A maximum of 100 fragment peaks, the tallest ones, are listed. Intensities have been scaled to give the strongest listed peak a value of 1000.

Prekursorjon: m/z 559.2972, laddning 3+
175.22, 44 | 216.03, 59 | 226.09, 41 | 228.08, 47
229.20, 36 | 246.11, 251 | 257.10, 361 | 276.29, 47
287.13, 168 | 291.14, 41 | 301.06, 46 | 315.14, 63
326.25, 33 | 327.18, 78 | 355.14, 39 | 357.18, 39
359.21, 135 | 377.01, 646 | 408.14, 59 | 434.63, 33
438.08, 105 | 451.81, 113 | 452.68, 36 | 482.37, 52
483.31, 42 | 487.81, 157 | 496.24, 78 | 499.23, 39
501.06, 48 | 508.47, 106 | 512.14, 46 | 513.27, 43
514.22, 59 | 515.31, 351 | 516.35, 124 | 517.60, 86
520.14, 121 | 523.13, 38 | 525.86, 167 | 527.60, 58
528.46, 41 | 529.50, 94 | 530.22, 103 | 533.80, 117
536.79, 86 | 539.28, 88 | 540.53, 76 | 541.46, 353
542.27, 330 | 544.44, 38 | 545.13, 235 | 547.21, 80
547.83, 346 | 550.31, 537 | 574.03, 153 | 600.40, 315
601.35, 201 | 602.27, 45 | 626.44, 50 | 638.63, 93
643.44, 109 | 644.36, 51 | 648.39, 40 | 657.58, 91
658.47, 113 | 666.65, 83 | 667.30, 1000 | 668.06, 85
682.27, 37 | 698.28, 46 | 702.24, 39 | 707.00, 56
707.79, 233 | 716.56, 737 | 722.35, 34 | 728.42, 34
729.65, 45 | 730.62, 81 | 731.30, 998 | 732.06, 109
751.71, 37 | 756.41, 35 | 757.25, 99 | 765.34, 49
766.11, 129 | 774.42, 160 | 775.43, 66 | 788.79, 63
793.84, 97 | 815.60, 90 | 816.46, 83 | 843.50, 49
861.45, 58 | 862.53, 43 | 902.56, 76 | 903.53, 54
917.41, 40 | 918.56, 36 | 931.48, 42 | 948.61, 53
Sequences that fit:
  TNKGELMSSKPQEVK	secure
Formula: C70H122N20O25S | Calculated mass: 1674.8611 Da | Bonds covered: 11 of 14 | Residues the ladder does not order: P11-E13, V14-K15
Interpreted peaks:
  216.03 b2
  246.11 y2
  326.25 b3-H2O
  451.81 y8++
  487.81 y13+++
  508.47 y9-H2O++
  525.86 y14+++
  530.22 b5
  574.03 y10++
  600.40 y5
  638.63 y11++
  643.44 b6
  644.36 b6 isotope
  667.30 y12++
  728.42 y6
  731.30 y13++
  774.42 b7
  775.43 b7 isotope
  815.60 y7
  861.45 b8
  902.56 y8
  903.53 y8 isotope
  948.61 b9

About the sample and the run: The sample was taken from Acidithiobacillus caldus. Reference proteome of the acidophilic sulfur-oxidising bacterium Acidithiobacillus caldus grown axenically in continuous culture, part of a biomining project studying planktonic and biofilm cells of single and mixed acidophile cultures on chalcopyrite. Sample details: strain: DSM 8584; genome: GCF_000175575.2; setting: axenic continuous culture, 38 °C; medium: Mackintosh basal salt medium with 5 mM potassium tetrathionate, pH 2.0. Digested with trypsin. Note that the data were acquired on LTQ Orbitrap Elite with CID fragmentation. Fragment tolerance: 0.5 m/z.